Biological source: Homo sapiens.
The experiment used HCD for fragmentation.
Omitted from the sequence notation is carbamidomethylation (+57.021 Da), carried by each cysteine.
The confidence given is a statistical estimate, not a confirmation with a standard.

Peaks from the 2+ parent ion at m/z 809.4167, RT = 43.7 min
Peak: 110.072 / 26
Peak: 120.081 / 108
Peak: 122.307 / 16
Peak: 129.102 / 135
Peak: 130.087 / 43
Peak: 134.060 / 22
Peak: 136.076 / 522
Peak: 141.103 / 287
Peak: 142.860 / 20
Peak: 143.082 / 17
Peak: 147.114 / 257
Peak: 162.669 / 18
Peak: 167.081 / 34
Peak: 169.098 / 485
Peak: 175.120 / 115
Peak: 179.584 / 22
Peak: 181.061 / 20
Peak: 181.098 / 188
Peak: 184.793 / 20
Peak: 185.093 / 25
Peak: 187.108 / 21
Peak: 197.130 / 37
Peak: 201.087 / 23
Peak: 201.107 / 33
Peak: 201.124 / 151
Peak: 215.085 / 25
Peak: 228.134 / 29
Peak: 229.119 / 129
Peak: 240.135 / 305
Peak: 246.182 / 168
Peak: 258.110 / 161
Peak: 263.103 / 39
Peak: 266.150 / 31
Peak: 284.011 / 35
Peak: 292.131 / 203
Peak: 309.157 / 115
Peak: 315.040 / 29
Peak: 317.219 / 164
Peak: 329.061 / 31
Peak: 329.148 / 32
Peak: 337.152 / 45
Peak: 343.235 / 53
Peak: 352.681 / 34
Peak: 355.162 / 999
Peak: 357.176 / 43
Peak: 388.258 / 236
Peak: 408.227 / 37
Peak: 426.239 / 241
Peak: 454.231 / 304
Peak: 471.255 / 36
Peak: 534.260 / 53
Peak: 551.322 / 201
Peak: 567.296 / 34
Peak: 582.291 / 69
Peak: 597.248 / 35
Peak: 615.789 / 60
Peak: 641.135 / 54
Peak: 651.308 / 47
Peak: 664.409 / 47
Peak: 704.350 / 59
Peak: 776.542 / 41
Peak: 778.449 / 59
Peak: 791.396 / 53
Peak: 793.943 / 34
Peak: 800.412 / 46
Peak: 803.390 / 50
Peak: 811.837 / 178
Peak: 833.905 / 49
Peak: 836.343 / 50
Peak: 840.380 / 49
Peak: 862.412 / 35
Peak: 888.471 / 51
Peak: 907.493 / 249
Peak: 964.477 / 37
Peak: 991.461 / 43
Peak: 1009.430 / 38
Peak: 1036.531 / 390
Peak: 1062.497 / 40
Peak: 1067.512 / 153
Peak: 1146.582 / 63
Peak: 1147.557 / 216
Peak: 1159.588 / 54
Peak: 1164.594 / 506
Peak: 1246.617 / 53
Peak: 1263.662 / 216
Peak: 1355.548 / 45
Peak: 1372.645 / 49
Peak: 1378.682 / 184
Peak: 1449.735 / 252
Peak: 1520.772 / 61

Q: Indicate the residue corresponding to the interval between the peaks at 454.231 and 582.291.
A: Gap 128.060: glutamine (Q), residue mass 128.059.

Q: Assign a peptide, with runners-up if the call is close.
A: PAADVQEENLYAAVK
Match probability: 99%

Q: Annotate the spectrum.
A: b4 (355.16) | imm. Y (136.08) | y10 (1164.59) | b2 (169.10) | y9 (1036.53) | b3 (240.14) | b5 (454.23) | a2 (141.10) | y1 (147.11) | y13 (1449.74) | y8 (907.49) | a5 (426.24) | y4 (388.26) | y10-NH3 (1147.56) | y11 (1263.66) | y5 (551.32) | y12 (1378.68) | y2 (246.18) | y3 (317.22) | int QE (258.11) | b10 (1067.51) | y1-H2O (129.10) | b6 (582.29) | y10-H2O (1146.58) | y14 (1520.77) | y7 (778.45) | b8 (840.38) | b13 (1372.65) | y6 (664.41) | precursor-H2O(2+) (800.41) | b4-H2O (337.15) | int VQE (357.18) | y1-NH3 (130.09) | int VQ (228.13) | int AA (143.08)